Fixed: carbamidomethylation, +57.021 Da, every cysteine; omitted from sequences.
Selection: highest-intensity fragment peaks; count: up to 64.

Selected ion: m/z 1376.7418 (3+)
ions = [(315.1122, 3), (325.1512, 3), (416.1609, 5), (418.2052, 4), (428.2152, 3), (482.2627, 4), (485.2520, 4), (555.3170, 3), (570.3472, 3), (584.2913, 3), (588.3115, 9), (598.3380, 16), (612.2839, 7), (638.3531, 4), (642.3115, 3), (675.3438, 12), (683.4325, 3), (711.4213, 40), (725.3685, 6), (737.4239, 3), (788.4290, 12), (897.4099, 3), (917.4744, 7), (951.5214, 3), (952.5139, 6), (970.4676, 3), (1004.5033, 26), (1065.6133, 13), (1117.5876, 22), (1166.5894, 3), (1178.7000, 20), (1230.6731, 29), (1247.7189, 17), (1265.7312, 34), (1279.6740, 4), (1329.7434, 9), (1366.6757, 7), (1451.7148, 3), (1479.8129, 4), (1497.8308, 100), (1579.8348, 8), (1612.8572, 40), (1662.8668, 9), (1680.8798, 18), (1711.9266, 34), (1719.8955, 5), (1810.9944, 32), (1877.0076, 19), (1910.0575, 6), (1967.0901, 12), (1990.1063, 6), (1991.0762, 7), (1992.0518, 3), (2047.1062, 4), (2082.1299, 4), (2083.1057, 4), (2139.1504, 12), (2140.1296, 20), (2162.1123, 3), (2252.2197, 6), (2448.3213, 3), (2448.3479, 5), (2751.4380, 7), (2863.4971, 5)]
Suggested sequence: YALHLLPSGILSPGCTPVIGN[+0.9840]GVVVDPAVLLSELSGLNER
Probability: 98%
Theoretical neutral mass: 4127.1977 Da
Cleavages seen: 26 of 39
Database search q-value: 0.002
Protein: Adenylosuccinate synthetase (purA2, A0ABY3Z3R6)
Protein's organism: Streptomyces rimosus
Residues whose order the peaks leave open: Y1-H4, P7-I10, P13-C15, P17-V18, P27-A28, G36-L37, N38-R40
Peak assignments:
- int. PGC, 315.11
- int. PGCT, 416.16
- y3, 418.21
- int. PVIGN[+0.9840], 482.26
- b4, 485.25
- int. PSGILS, 555.32
- y5, 588.31
- b5, 598.34
- int. PGCTPV, 612.28
- y6, 675.34
- b6, 711.42
- y7, 788.43
- y8, 917.47
- y9, 1004.50
- b10, 1065.61
- y10, 1117.59
- b11, 1178.70
- y11, 1230.67
- b12-H2O, 1247.72
- b12, 1265.73
- y12, 1329.74
- y14-H2O, 1479.81
- y14, 1497.83
- b15, 1579.83
- y15, 1612.86
- b16-H2O, 1662.87
- b16, 1680.88
- y16, 1711.93
- y17, 1810.99
- b18, 1877.01
- y18, 1910.06
- y19, 1967.09
- b20, 2047.11
- y20, 2082.13
- y21, 2139.15
- y22, 2252.22
- y24, 2448.32
- y28, 2863.50

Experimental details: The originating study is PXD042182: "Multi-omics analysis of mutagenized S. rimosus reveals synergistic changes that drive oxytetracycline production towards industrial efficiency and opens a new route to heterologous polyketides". The analysed material came from Streptomyces rimosus subsp. rimosus. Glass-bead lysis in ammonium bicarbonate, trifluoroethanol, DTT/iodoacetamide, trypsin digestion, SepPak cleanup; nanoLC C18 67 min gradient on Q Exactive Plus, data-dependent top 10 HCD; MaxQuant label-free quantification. Sample conditions: material: cells. The proteins had been digested by trypsin. Charge deconvolution was applied to those fragments whose charge was readable.